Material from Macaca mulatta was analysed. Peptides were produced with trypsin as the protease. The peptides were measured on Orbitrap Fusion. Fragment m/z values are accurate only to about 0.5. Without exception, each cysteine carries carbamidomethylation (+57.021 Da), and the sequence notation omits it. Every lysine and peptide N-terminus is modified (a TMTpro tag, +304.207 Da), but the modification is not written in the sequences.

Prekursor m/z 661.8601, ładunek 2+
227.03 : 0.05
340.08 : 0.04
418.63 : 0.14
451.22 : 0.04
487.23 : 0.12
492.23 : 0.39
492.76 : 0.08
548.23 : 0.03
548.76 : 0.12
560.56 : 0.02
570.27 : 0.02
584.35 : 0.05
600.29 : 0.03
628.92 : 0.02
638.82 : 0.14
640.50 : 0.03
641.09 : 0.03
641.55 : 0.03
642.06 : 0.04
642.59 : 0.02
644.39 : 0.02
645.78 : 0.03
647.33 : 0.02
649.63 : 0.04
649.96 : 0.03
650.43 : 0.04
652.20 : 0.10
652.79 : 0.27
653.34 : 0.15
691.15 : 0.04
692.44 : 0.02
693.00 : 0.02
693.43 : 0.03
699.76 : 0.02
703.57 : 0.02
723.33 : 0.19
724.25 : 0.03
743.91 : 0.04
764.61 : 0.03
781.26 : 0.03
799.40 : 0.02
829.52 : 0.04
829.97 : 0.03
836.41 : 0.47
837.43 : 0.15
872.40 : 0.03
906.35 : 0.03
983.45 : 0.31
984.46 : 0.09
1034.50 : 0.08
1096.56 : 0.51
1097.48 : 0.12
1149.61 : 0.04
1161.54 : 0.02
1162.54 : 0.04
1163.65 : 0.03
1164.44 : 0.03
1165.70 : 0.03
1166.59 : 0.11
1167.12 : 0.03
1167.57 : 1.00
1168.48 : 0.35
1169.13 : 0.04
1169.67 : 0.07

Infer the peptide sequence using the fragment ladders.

Neutral mass 1321.706 Da (precursor m/z 661.8601, 2+).

Reading the y ions from the C-terminus, with water plus a proton (19.018) as the start:
y2 227.03: +208.01 = a gap that fits A + H (order open)
y3 340.08: +113.05 = L/I
y4 487.23: +147.15 = F
y5 600.29: +113.06 = L/I
Between the last y ion and the whole peptide (MH+): 722.42 = a gap, not read here

We read the b series from the N-terminus, starting from a proton (1.007):
b(n) 652.20: +651.19 = a gap, not read here
b(n) 723.33: +71.13 = A
b(n) 836.41: +113.08 = L/I
b(n) 983.45: +147.04 = F
b(n) 1096.56: +113.11 = L/I
b(n) 1167.57: +71.01 = A
From the last b ion to the whole peptide (MH+, less water): 137.13 = H

Putting the steps together: {651.19}ALFLAH. This is not a full sequence. L stands for leucine or isoleucine, which have the same mass.

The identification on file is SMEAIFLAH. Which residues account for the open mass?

651.19 = [TMTpro]-SME (calculated 651.322)
The peptide's calculated mass is 1321.702 Da.

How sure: confident
Peak annotations: 227.03 y2+ | 340.08 y3+ | 487.23 y4+ | 600.29 y5+ | 652.20 b3+ | 652.79 parent-H2O++ | 723.33 b4+ | 724.25 b4+ iso1 | 836.41 b5+ | 837.43 b5+ iso1 | 983.45 b6+ | 984.46 b6+ iso1 | 1096.56 b7+ | 1097.48 b7+ iso1 | 1149.61 b8-H2O+ | 1167.57 b8+ | 1168.48 b8+ iso1